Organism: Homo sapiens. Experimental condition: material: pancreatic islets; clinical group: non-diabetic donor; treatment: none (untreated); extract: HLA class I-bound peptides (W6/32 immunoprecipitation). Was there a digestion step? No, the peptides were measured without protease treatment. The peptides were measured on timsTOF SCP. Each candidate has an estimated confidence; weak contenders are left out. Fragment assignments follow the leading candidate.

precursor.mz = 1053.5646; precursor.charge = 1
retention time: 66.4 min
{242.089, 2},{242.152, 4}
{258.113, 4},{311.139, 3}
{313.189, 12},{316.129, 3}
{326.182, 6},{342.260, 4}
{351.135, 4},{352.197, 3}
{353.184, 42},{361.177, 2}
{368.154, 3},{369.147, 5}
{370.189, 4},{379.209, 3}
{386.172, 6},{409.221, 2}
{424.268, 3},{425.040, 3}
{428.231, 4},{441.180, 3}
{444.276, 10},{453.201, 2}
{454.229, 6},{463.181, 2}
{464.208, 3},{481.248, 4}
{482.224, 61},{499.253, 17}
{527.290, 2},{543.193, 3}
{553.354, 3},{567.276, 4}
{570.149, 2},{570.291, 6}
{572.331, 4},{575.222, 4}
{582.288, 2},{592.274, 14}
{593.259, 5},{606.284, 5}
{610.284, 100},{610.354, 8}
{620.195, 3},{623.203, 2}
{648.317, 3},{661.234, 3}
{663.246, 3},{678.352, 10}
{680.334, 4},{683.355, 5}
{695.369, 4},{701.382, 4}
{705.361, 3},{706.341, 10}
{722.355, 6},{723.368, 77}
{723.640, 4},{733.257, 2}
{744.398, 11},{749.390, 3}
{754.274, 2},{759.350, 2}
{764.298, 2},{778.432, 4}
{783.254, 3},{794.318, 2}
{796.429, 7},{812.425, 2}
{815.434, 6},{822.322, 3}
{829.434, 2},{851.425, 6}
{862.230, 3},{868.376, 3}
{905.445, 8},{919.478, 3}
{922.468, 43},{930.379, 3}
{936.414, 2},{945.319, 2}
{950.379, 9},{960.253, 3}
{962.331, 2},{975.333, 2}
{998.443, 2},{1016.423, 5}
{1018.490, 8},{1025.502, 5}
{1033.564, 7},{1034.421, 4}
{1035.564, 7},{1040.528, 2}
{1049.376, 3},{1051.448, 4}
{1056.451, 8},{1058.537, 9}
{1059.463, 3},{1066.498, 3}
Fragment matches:
* 242.152 = int. LQ
* 258.113 = int. QE
* 313.189 = y3-H2O
* 353.184 = b3
* 368.154 = int. QEQ-H2O
* 386.172 = int. QEQ
* 444.276 = y4
* 454.229 = a4
* 464.208 = b4-H2O
* 482.224 = b4
* 499.253 = int. LQEQ
* 572.331 = y5
* 582.288 = a5
* 592.274 = b5-H2O
* 593.259 = b5-NH3
* 610.284 = b5
* 683.355 = y6-H2O
* 695.369 = a6
* 701.382 = y6
* 705.361 = b6-H2O
* 706.341 = b6-NH3
* 723.368 = b6
* 812.425 = y7-NH3
* 829.434 = y7
* 851.425 = b7
* 905.445 = b8-NH3
* 922.468 = b8
* 1035.564 = p-H2O
Candidates, best first:
1) [-17.0265]-QLQEQLQAL (99%)
Precursor mass error: +6.7 ppm
Intensity explained: 62%
Protein's organism: Homo sapiens
Measured neutral mass: 1052.557 Da
Order not fixed by the main ion series: Q1-L2